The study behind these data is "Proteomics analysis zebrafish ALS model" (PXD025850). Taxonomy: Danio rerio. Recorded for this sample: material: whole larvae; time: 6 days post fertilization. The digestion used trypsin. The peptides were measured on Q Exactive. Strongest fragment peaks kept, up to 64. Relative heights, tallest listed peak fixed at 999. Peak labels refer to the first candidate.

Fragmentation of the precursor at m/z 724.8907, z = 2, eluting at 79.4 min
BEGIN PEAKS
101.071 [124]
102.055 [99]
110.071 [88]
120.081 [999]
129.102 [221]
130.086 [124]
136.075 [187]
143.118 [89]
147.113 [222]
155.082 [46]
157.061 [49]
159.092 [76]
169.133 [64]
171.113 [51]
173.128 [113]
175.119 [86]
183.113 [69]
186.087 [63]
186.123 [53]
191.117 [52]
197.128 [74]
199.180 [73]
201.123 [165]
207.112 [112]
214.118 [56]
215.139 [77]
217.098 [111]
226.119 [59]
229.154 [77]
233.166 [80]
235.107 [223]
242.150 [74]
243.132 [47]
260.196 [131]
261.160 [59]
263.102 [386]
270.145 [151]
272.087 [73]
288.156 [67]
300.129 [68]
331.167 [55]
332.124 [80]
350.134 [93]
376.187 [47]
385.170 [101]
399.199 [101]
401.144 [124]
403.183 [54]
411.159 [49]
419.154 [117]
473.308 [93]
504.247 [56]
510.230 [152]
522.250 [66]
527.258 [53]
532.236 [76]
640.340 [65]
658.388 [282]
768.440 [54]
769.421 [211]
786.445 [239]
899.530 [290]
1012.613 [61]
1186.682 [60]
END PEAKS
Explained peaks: 147.113 y1 +K; 260.196 y2 +I; 473.308 y4 +NV; 658.388 y6 +GQ; 786.445 y7 +Q; 899.530 y8 +I; 1012.613 y9 +L; 1186.682 y11 +SS; 263.102 b2 +FD; 350.134 b3 +S; 129.102 y1-H2O; 130.086 y1-NH3; 769.421 y7-NH3; 332.124 b3-H2O; 419.154 b4-H2O; 532.236 b5-H2O; 235.107 a2; 173.128 SL-CO internal; 183.113 SL-H2O internal; 186.087 QG internal; 186.123 NV-CO internal; 201.123 SL internal; 214.118 NV internal; 242.150 IQ internal; 270.145 SSL-H2O internal; 288.156 SSL internal; 300.129 GQN internal; 399.199 GQNV internal; 403.183 DSSL internal; 101.071 immonium Q; 120.081 immonium F
Ranked matches: {"FDSSLIQGQNVIK": "confident"}
Modified residues: none
Calculated mass: 1447.7671 Da
Precursor error: -0.2 ppm
Bonds covered: 9 of 12
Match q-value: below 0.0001
From protein: Apolipoprotein B-100 (apoba, A0A8N7T7N7)
Protein positions: 1489-1501
Observed mass: 1447.767 Da
Order not fixed by the main ion series: F1-D2, G8-Q9, N10-V11